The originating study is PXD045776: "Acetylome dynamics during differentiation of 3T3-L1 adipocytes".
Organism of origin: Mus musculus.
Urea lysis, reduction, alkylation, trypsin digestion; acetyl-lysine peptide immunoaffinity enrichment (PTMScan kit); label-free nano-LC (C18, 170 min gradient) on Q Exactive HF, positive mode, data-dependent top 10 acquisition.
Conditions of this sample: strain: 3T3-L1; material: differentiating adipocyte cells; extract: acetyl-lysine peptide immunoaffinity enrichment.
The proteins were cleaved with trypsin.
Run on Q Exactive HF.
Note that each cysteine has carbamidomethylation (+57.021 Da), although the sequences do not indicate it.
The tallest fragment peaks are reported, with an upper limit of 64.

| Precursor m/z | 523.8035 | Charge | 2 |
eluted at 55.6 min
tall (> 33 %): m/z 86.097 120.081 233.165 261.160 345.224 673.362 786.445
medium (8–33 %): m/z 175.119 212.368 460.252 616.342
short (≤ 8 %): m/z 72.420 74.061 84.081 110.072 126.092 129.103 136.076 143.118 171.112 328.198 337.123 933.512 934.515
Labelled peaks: 175.119 [y1], 345.224 [y2], 460.252 [y3], 616.342 [y5], 673.362 [y6], 786.445 [y7], 933.512 [y8], 261.160 [b2], 328.198 [y2-17], 233.165 [a2], 171.112 [internal-LG], 86.097 [Imm-L/I], 120.081 [Imm-F], 126.092 [Imm-K(ac)-17], 143.118 [Imm-K(ac)], 934.515 [y8 13C]
Top candidate: IFLGGVDK[Acetyl]R
Certainty: firm, 99%
Not ruled out: none
Mods: acetylation on K8; Chemical formula: C48H79N13O13; Explained intensity: 91%; Cleavages seen: 7 of 8; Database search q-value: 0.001; From protein: ADP/ATP translocase 2 (Slc25a5, P51881); Location: 98-106; Cleavage: one end was not made by the enzyme; Residues whose order the peaks leave open: G5-V6